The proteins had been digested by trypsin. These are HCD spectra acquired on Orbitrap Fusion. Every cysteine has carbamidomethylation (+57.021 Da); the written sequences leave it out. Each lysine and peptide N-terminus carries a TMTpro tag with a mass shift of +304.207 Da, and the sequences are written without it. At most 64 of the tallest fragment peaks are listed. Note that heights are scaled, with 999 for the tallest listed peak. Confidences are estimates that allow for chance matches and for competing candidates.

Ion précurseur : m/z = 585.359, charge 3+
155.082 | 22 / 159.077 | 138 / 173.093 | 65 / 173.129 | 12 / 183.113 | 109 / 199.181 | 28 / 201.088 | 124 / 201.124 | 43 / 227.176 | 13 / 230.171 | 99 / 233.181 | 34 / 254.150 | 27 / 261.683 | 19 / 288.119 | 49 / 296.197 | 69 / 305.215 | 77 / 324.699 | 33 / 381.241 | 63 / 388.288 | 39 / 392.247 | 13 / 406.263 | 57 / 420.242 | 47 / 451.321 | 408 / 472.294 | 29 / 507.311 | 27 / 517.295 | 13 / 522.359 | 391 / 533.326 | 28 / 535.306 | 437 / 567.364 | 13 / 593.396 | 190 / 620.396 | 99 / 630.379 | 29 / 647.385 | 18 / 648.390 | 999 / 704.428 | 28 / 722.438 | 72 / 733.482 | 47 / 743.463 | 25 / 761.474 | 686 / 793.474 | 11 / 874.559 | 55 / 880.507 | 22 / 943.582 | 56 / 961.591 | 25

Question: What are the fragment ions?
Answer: {"451.321": "y1 +K", "522.359": "y2 +A", "261.683": "y2^2", "593.396": "y3 +A", "722.438": "y4 +E", "793.474": "y5 +A", "880.507": "y6 +S", "406.263": "b1 +T", "535.306": "b2 +E", "648.390": "b3 +L", "761.474": "b4 +L", "874.559": "b5 +L", "961.591": "b6 +S", "704.428": "y4-H2O", "517.295": "b2-H2O", "630.379": "b3-H2O", "743.463": "b4-H2O", "943.582": "b6-H2O", "507.311": "a2", "620.396": "a3", "733.482": "a4", "159.077": "internal SA", "173.093": "internal AE-CO", "173.129": "internal LS-CO", "183.113": "internal LS-H2O", "199.181": "internal LL-CO", "201.088": "internal AE", "201.124": "internal LS", "227.176": "internal LL", "288.119": "internal SAE", "305.215": "cleaved tag"}

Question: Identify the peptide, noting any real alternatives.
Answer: TELLLSAEAAK (0.99)

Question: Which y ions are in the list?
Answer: y1, y2, y3, y4, y5 and y6.

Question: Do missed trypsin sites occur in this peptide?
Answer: Missed cleavages: none.

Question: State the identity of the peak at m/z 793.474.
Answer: At m/z 793.474: y5, corresponding to the last 5 residues (AEAAK), charge 1+.